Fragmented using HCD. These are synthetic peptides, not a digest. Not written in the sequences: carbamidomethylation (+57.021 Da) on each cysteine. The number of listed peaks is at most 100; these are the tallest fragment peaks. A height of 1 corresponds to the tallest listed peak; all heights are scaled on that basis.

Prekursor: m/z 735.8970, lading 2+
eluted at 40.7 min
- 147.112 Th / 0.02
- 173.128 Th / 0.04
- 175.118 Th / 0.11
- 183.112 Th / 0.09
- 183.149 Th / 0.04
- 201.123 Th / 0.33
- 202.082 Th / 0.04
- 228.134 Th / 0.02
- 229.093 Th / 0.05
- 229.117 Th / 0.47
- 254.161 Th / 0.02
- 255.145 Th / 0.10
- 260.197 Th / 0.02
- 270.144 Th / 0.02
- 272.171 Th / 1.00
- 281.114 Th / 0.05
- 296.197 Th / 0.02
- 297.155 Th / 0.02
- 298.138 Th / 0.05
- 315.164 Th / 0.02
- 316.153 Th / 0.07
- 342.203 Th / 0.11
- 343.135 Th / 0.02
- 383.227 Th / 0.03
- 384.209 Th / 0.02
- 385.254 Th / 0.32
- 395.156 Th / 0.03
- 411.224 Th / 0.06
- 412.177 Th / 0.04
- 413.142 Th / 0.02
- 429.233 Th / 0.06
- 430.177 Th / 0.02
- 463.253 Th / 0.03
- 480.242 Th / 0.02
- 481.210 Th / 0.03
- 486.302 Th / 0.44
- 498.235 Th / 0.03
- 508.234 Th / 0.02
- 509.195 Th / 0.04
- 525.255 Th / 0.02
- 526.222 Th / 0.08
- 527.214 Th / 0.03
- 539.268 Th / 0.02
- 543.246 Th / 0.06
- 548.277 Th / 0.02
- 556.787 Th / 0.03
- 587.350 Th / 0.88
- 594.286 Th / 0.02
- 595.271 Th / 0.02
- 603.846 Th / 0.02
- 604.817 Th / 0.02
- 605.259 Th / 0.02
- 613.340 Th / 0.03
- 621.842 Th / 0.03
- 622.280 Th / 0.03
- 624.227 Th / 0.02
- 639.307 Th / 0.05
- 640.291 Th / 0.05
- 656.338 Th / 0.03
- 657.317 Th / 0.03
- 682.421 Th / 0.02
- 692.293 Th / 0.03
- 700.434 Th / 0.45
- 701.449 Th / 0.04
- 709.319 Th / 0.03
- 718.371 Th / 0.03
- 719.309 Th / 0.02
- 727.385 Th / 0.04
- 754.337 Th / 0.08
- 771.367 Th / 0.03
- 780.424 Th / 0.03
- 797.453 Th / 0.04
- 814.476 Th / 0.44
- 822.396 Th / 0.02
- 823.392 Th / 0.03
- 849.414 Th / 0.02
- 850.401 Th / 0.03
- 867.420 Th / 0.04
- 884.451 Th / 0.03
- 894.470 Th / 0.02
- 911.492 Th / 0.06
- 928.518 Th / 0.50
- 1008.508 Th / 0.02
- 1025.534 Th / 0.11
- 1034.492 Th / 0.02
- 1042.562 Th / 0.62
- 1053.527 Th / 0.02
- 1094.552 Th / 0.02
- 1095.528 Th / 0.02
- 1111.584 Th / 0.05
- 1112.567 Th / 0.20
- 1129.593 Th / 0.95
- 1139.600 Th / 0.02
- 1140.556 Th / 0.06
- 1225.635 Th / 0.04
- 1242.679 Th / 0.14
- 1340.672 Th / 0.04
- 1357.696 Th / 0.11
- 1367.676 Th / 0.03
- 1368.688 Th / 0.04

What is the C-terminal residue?
R, arginine.

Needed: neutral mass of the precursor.
The neutral mass is 1469.779 Da, from (m/z − 1.00728) × 2.

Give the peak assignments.
272.171 (y2) | 1129.593 (y10) | 587.350 (y5) | 1042.562 (y9) | 928.518 (y8) | 229.117 (b2) | 700.434 (y6) | 814.476 (y7) | 486.302 (y4) | 201.123 (a2) | 385.254 (y3) | 1112.567 (y10-NH3) | 1242.679 (y11) | 1025.534 (y9-NH3) | 175.118 (y1) | 342.203 (b3) | 1357.696 (y12) | 255.145 (y2-NH3) | 754.337 (b7-NH3) | 911.492 (y8-NH3) | 429.233 (b4) | 411.224 (b4-H2O) | 639.307 (b6-H2O) | 640.291 (b6-NH3) | 229.093 (internal NN) | 1111.584 (y10-H2O) | 797.453 (y7-NH3) | 1340.672 (y12-NH3) | 867.420 (b8-NH3) | 202.082 (internal SN) | 727.385 (precursor-NH3++) | 657.317 (b6) | 556.787 (y10-NH3++) | 771.367 (b7) | 884.451 (b8) | 621.842 (y11++) | 315.164 (internal LSN) | 343.135 (internal NNN) | 682.421 (y6-H2O) | 228.134 (internal NL) | 254.161 (y2-H2O) | 297.155 (internal LSN-H2O)

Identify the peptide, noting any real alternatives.
LDLSNNNLTTLPR (prob. 99%)